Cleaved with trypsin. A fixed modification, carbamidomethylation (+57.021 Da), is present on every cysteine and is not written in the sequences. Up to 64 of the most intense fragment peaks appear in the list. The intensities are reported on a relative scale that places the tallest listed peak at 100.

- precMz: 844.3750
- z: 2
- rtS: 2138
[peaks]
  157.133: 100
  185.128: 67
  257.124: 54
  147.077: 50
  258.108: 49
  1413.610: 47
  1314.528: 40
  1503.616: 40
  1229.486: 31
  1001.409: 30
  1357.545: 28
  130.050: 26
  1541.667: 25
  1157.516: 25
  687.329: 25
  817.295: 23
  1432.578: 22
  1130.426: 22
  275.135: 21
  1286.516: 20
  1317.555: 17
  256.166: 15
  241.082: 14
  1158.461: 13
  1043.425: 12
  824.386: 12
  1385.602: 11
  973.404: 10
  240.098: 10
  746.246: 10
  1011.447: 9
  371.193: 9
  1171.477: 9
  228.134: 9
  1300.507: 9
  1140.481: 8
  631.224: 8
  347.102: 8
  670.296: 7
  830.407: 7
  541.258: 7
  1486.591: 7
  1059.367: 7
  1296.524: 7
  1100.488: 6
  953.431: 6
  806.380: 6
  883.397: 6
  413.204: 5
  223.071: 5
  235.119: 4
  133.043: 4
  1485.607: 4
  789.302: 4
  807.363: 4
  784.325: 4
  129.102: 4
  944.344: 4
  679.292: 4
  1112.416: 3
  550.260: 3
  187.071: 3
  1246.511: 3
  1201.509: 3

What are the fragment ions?
147.077 [y(1) +Q] | 275.135 [y(2) +Q] | 687.329 [y(6)] | 824.386 [y(7) +H] | 953.431 [y(8) +E] | 1100.488 [y(9) +F] | 1157.516 [y(10) +G] | 1317.555 [y(11) +C] | 1432.578 [y(12) +D] | 1503.616 [y(13) +A] | 185.128 [b(2) +AI] | 256.166 [b(3) +A] | 371.193 [b(4) +D] | 1001.409 [b(9)] | 1314.528 [b(12) +PSE] | 1413.610 [b(13) +V] | 1541.667 [b(14) +Q] | 130.050 [y(1)-NH3] | 257.124 [y(2)-H2O] | 258.108 [y(2)-NH3] | 670.296 [y(6)-NH3] | 806.380 [y(7)-H2O] | 807.363 [y(7)-NH3] | 1140.481 [y(10)-NH3] | 1485.607 [y(13)-H2O] | 1486.591 [y(13)-NH3] | 1296.524 [b(12)-H2O] | 157.133 [a(2)] | 187.071 [internal AD] | 228.134 [internal VQ] | 235.119 [internal HP] | 347.102 [internal ADC] | 413.204 [internal PSEV] | 541.258 [internal PSEVQ] | 133.043 [imm C(cam)]

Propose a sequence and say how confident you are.
AIADCGFEHPSEVQQ
Estimated confidence: firm

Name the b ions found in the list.
b2, b3, b4, b9, b12, b13 and b14.